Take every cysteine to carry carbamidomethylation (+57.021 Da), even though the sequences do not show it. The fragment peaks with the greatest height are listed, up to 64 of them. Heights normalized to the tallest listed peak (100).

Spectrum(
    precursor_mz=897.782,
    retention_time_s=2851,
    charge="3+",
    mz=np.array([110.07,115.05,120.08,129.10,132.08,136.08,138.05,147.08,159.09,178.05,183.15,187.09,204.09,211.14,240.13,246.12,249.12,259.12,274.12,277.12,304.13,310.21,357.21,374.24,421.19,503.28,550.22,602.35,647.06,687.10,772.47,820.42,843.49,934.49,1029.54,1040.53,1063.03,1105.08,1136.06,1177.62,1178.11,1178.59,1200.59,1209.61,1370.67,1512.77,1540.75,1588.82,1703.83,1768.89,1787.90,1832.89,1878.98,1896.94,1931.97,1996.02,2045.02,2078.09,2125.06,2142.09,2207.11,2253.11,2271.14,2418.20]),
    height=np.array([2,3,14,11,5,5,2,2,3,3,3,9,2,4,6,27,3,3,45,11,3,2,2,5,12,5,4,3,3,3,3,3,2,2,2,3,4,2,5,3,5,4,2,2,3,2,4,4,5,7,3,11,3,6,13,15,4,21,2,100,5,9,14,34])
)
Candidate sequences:
1. SWFEPLVEDM(ox)QRQWAGLVEKVQ (firm, 98%)
Calculated mass: 2690.3163 Da; Matched intensity: 75%; Bonds covered: 13 of 21; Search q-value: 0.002; Protein match: Apolipoprotein E (APOE, P02649); Protein positions: 281-302
Annotated peaks: 2142.09 [y18], 274.12 [b2], 2418.20 [y20], 246.12 [a2], 2078.09 [y18-CH4SO], 120.08 [immonium F], 2271.14 [y19], 1931.97 [y16], 421.19 [b3], 1832.89 [y15], 277.12 [FE internal], 2253.11 [y19-H2O], 1768.89 [y15-CH4SO], 1703.83 [y14], 1136.06 [y19^2], 503.28 [y4], 374.24 [y3], 550.22 [b4], 1063.03 [y18-NH3^2], 211.14 [PL internal], 2045.02 [y17], 1588.82 [y13], 183.15 [PL-CO internal], 249.12 [FE-CO internal], 159.09 [immonium W], 602.35 [y5], 2125.06 [y18-NH3], 1200.59 [y20-H2O^2], 147.08 [y1], 1209.61 [y20^2], 310.21 [PLV internal], 843.49 [y8], 357.21 [y3-NH3]

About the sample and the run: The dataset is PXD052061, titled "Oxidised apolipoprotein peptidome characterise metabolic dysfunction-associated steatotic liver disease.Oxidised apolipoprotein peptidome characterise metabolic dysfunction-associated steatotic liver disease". Sample from Homo sapiens. Experimental condition: material: serum. These are peptides measured without any protease digest. The mass spectrometer was Q Exactive.